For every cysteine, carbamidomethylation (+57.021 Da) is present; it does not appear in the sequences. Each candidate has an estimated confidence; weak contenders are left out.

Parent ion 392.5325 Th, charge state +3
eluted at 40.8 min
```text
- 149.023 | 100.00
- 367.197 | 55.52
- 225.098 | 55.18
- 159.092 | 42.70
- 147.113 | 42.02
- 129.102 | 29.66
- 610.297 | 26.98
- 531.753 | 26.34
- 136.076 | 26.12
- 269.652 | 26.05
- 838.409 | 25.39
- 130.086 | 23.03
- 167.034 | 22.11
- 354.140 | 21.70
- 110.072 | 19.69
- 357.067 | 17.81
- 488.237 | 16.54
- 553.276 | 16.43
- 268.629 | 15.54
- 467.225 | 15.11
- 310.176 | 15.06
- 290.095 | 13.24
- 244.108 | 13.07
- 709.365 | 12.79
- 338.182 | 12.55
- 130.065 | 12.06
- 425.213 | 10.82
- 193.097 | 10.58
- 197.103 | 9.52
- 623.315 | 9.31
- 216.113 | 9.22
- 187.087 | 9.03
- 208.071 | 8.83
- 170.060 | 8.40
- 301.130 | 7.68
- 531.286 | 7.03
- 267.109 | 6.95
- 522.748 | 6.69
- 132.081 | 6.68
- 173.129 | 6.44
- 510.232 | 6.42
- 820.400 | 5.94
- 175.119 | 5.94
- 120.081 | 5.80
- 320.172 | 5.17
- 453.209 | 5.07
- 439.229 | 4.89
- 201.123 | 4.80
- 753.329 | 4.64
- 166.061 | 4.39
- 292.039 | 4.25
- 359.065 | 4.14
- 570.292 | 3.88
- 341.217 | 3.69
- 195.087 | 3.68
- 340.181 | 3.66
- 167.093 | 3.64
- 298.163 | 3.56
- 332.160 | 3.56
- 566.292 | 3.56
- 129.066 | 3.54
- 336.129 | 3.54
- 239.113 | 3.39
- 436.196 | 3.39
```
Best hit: LSHEVGWGYK
Probability: 0.99
Not ruled out: n/a
Molecular formula: C55H78N14O15; Mass error: -1.2 ppm; Share of listed intensity explained: 65%; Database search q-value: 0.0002; Source protein: Ribosomal protein L13A (rpL13A, Q9C1U7); Residues: 144-153; Precursor neutral mass: 1174.576 Da
Peak labels:
147.113	y1
310.176	y2
367.197	y3
553.276	y4
610.297	y5
709.365	y6
838.409	y7
488.237	y8^2
531.753	y9^2
201.123	b2
338.182	b3
467.225	b4
566.292	b5
623.315	b6
129.102	y1-H2O
130.086	y1-NH3
268.629	y4-NH3^2
820.400	y7-H2O
522.748	y9-H2O^2
320.172	b3-H2O
173.129	a2
439.229	a4
197.103	internal-SH-CO
216.113	internal-GW-CO
225.098	internal-SH
239.113	internal-HE-CO
244.108	internal-GW
267.109	internal-HE
301.130	internal-GWG
336.129	internal-SHE-H2O
354.140	internal-SHE
453.209	internal-SHEV
110.072	Imm-H
136.076	Imm-Y
159.092	Imm-W

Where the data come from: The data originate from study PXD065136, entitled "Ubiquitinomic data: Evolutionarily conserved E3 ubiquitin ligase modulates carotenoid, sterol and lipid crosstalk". Sample species: Phaffia rhodozyma. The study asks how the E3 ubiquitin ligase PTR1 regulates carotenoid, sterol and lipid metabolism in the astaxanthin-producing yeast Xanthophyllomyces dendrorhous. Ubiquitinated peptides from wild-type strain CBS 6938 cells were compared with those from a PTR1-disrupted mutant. Recorded for this sample: strain: CBS 6938; genotype: wild type; material: cells; time: 12 h culture; extract: K-ε-GG ubiquitin remnant peptide enrichment. The proteins had been digested by trypsin. For these measurements the instrument was Q Exactive HF-X and fragmentation was done by HCD.